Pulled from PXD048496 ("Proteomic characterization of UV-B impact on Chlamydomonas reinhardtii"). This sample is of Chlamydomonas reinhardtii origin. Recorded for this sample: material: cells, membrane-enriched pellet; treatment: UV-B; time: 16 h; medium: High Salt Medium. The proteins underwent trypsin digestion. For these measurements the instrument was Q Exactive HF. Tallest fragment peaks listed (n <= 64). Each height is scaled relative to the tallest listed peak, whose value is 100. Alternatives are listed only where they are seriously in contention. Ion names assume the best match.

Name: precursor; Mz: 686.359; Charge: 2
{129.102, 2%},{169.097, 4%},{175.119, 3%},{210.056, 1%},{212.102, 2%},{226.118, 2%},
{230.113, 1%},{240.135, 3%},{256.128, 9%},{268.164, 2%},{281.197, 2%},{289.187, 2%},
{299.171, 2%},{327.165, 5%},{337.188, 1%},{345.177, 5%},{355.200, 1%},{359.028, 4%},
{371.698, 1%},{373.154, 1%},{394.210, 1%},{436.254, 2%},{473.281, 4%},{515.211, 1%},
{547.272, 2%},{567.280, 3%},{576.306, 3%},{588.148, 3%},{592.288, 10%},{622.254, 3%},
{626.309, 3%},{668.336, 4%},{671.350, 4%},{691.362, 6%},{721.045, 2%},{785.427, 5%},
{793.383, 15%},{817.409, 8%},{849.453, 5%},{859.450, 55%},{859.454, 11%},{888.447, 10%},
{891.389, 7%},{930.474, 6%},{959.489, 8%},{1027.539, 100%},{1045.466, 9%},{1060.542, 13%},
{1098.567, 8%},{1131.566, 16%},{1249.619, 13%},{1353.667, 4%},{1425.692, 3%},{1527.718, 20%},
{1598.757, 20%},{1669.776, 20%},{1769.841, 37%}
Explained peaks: 1027.539 is y(11)+; 859.454 is y(9)+; 592.288 is y(6)+; 256.128 is b(3)-H2O+; 1098.567 is y(12)+; 930.474 is y(10)+; 691.362 is y(7)+; 327.165 is b(4)-H2O+; 849.453 is b(10)-H2O+; 345.177 is b(4)+; 129.102 is y(1)-H2O+; 212.102 is internal SAA-H2O; 268.164 is internal PAV; 436.254 is internal PAPAV; 230.113 is internal SAA; 337.188 is internal APAP
Putative peptide: TATAPAPAVSAAESK
Certainty: fairly high
Modified residues: none
Molecular formula: C58H98N16O22
Explained intensity: 35%
Cleavages seen: 6 of 14
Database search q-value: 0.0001
Taxon: Chlamydomonas reinhardtii
Precursor neutral mass: 1370.703 Da
Order not shown by the fragments: T1-T3, P7-A8, S10-K15
Another precursor seems to contribute: APAATAASAADGAVAR (2+), giving 169.097 is b(2)+; 175.119 is y(1)+; 240.135 is b(3)+; 473.281 is y(5)+; 817.409 is y(9)+; 888.447 is y(10)+; 959.489 is y(11)+; 1131.566 is y(13)+